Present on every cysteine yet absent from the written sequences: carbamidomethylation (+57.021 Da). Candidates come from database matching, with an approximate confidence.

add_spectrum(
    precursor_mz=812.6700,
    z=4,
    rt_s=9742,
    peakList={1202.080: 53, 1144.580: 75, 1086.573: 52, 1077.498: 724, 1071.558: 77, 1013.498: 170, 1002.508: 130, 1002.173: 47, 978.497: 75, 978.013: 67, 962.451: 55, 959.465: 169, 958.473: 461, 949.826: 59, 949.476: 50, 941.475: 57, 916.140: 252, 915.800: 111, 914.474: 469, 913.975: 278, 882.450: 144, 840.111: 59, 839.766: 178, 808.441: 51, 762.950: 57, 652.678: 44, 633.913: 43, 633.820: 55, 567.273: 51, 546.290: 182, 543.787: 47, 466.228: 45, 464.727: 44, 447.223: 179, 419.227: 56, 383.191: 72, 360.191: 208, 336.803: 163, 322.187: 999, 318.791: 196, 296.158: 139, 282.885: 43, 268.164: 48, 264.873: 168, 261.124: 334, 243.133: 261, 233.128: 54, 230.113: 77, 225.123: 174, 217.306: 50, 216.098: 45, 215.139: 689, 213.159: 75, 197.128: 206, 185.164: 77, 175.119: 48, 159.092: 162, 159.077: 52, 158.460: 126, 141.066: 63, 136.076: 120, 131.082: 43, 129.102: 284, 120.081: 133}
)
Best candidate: ELASTTQIDFWKPDSVTQIKPHSTVDFR picked at isotope +1
Confidence in the match: good, 90%
Modified residues: none
Theoretical neutral mass: 3245.6357 Da
Protein's organism: Homo sapiens
Order taken from the database: E1-L2, T6-D9, F10-W11, P13-I19, P21-D26
Assignments:
mz,ion
120.081,imm(F)
131.082,internal AS-CO
141.066,internal AS-H2O
159.077,internal AS
159.092,imm(W)
175.119,y1
215.139,a2
225.123,b2-H2O
230.113,internal TQ
243.133,b2
296.158,b3-H2O
322.187,y2
383.191,b4-H2O
543.787,y9^2
913.975,y16^2
914.474,y16^2 M+1
915.800,y23^3
916.140,y23^3 M+1
949.476,y24^3
958.473,y8
959.465,b9
978.013,y17^2
978.497,y25^3
1002.173,y26^3
1002.508,y26^3 M+1
1086.573,y9
1144.580,y19^2

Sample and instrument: Derived from Homo sapiens. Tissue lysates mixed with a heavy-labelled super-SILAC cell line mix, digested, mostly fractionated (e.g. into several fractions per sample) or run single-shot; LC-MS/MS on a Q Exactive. The peptides result from digestion with trypsin. Ions fragmented via HCD.